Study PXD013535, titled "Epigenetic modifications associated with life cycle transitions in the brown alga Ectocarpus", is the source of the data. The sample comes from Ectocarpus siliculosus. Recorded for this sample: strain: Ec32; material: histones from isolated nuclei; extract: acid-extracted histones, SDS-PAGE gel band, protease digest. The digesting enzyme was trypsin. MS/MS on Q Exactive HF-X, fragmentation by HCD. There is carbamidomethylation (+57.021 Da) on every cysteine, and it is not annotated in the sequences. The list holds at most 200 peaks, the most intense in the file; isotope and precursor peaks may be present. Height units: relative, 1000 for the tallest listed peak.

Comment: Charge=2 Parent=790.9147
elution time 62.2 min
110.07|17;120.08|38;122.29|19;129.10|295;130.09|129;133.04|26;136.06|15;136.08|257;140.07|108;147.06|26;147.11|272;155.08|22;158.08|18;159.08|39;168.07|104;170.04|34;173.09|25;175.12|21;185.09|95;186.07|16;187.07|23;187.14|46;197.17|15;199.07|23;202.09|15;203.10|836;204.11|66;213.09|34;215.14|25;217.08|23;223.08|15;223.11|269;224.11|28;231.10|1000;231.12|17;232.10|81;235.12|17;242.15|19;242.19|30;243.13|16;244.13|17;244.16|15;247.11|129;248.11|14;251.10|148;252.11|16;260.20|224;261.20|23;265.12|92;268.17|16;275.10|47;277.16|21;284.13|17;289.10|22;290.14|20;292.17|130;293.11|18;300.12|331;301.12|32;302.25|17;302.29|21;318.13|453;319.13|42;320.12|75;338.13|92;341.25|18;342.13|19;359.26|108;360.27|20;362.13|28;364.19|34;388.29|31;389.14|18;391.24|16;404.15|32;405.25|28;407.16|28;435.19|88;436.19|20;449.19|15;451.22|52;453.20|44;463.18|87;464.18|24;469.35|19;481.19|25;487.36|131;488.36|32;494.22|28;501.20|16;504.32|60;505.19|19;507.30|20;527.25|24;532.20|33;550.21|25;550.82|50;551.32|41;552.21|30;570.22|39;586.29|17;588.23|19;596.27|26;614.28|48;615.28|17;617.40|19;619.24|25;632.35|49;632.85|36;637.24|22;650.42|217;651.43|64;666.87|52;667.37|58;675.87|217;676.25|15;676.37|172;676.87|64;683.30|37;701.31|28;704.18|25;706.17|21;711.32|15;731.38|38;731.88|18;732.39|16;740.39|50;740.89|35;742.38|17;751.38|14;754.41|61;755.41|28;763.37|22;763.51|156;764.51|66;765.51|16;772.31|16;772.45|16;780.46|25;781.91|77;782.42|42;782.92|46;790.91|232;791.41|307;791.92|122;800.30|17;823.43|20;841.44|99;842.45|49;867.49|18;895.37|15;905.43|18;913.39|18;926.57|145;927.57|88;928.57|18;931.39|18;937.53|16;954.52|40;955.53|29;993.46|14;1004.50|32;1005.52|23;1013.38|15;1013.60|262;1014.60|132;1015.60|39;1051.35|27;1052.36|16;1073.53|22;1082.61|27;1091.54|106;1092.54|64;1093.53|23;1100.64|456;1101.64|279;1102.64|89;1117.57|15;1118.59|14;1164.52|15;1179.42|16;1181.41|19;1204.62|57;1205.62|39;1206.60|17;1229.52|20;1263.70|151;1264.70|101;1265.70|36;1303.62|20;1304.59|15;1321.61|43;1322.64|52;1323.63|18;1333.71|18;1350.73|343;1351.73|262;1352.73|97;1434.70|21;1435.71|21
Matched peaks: 147.11 y_1, 260.20 y_2, 359.26 y_3, 487.36 y_4, 650.42 y_5, 763.51 y_6, 926.57 y_7, 1013.60 y_8, 507.30 y_8 2+, 1100.64 y_9, 550.82 y_9 2+, 1263.70 y_10, 632.35 y_10 2+, 1350.73 y_11, 675.87 y_11 2+, 740.39 y_12 2+, 231.10 b_2, 318.13 b_3, 481.19 b_4, 1434.70 b_12, 129.10 y_1-H2O, 130.09 y_1-NH3, 242.19 y_2-H2O, 341.25 y_3-H2O, 469.35 y_4-H2O, 1082.61 y_9-H2O, 1333.71 y_11-NH3, 666.87 y_11-H2O 2+, 731.38 y_12-H2O 2+, 213.09 b_2-H2O, 300.12 b_3-H2O, 463.18 b_4-H2O, 550.21 b_5-H2O, 637.24 b_6-H2O, 800.30 b_7-H2O, 913.39 b_8-H2O, 1303.62 b_11-H2O, 1304.59 b_11-NH3, 203.10 a_2, 290.14 a_3, 453.20 a_4, 781.91 precursor-H2O 2+, 790.91 precursor 2+, 199.07 int. ES-H2O, 217.08 int. ES, 223.11 int. SY-CO, 251.10 int. SY, 277.16 int. YI, 292.17 int. YK, 320.12 int. SYS-H2O, 338.13 int. SYS, 364.19 int. SYI, 405.25 int. IYK, 451.22 int. SSYI, 501.20 int. YSSY, 504.32 int. IYKV, 527.25 int. SYIY, 136.08 Y immonium, 204.11 a_2 isotope, 224.11 int. SY-CO isotope, 232.10 b_2 isotope, 252.11 int. SY isotope, 261.20 y_2 isotope, 301.12 b_3-H2O isotope, 319.13 b_3 isotope, 360.27 y_3 isotope, 464.18 b_4-H2O isotope, 488.36 y_4 isotope, 551.32 y_9 2+ isotope, 651.43 y_5 isotope, 667.37 y_11-H2O 2+ isotope, 676.37 y_11 2+ isotope, 676.87 y_11 2+ 2nd isotope, 731.88 y_12-H2O 2+ isotope, 732.39 y_12-H2O 2+ 2nd isotope, 740.89 y_12 2+ isotope, 764.51 y_6 isotope, 765.51 y_6 2nd isotope, 791.41 precursor 2+ isotope, 791.92 precursor 2+ 2nd isotope, 927.57 y_7 isotope, 1014.60 y_8 isotope, 1015.60 y_8 2nd isotope, 1101.64 y_9 isotope, 1102.64 y_9 2nd isotope, 1264.70 y_10 isotope, 1265.70 y_10 2nd isotope, 1351.73 y_11 isotope, 1352.73 y_11 2nd isotope, 1435.71 b_12 isotope
Assignment: TESYSSYIYKVLK
Confidence in the match: confident, 99%
Lower-ranked matches: n/a
Mods: none | Chemical formula: C74H113N15O23 | Theoretical neutral mass: 1579.8134 Da | Cleavages seen: 12 of 12 | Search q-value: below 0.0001 | From protein: Histone H2B (Esi_0037_0094, D7FWI8) | Location: 26-38 | Precursor neutral mass: 1579.815 Da | Residues the ladder does not order: none